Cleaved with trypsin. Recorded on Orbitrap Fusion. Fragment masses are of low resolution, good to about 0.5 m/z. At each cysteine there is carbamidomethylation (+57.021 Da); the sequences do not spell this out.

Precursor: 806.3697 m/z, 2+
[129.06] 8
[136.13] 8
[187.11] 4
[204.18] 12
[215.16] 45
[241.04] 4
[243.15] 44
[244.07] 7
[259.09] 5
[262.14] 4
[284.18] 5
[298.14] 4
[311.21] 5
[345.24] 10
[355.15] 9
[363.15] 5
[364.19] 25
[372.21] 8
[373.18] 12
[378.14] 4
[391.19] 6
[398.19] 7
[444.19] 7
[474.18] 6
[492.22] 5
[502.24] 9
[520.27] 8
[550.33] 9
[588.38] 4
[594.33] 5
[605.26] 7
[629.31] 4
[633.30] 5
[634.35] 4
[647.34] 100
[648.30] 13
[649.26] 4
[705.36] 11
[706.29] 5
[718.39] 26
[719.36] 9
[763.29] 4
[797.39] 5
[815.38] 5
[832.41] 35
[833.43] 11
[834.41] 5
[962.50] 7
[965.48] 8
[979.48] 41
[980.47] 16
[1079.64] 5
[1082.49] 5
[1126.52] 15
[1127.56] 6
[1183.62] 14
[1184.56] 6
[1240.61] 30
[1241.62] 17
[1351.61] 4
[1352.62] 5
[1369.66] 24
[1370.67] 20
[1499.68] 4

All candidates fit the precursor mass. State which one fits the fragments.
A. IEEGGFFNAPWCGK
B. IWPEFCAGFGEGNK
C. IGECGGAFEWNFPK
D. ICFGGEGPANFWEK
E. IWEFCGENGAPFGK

IEEGGFFNAPWCGK, labeled A. Number of matched b and y ions: 15 for A, 3 for B, 2 for C, 0 for D and 3 for E.

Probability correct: 99%
Peak assignments: 129.06 is y1-H2O | 187.11 is y2-NH3 | 204.18 is y2 | 215.16 is a2 | 243.15 is b2 | 355.15 is b3-NH3 | 364.19 is y3 | 372.21 is b3 | 550.33 is y4 | 605.26 is a6 | 629.31 is y5-H2O | 633.30 is b6 | 647.34 is y5 | 648.30 is y5 13C | 718.39 is y6 | 719.36 is y6 13C | 797.39 is precursor-H2O++ | 815.38 is y7-NH3 | 832.41 is y7 | 833.43 is y7 13C | 962.50 is y8-NH3 | 965.48 is b9 | 979.48 is y8 | 980.47 is y8 13C | 1126.52 is y9 | 1127.56 is y9 13C | 1183.62 is y10 | 1184.56 is y10 13C | 1240.61 is y11 | 1241.62 is y11 13C | 1351.61 is y12-H2O | 1352.62 is y12-NH3 | 1369.66 is y12 | 1370.67 is y12 13C